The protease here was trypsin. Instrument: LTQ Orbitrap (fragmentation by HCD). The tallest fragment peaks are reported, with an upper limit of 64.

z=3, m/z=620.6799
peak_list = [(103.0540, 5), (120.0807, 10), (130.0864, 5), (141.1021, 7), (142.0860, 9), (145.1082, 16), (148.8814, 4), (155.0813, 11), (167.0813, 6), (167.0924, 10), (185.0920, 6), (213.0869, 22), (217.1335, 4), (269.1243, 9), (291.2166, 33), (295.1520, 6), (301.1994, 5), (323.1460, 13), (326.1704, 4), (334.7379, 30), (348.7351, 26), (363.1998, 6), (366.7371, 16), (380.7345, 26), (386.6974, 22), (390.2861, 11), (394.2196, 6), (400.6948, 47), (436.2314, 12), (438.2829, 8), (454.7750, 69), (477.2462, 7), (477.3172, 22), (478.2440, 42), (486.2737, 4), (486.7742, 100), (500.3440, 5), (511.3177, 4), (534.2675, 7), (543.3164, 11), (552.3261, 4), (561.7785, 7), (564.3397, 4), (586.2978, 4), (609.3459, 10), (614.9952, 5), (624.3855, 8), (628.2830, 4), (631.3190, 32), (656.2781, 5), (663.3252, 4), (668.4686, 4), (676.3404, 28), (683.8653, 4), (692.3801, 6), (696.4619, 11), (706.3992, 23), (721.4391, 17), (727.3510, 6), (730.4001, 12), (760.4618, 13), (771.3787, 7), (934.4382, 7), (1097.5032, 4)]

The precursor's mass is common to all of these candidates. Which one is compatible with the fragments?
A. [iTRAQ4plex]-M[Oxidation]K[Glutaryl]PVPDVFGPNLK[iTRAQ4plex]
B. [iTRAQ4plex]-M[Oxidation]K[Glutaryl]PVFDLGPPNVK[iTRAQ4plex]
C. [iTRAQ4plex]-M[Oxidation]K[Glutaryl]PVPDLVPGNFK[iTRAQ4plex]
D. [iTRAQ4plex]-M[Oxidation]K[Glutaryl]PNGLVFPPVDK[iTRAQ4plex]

C. Totals of matched b and y ions: 4 for A, 5 for B, 8 for C and 3 for D.

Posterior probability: 0.85
Interpreted peaks:
| m/z | ion |
|---|---|
| 120.0807 | Imm-F |
| 145.1082 | intact tag |
| 291.2166 | y1 |
| 438.2829 | y2 |
| 534.2675 | b2 |
| 552.3261 | y3 |
| 609.3459 | y4 |
| 614.9952 | parent-NH3+++ |
| 631.3190 | b3 |
| 706.3992 | y5 |
| 730.4001 | b4 |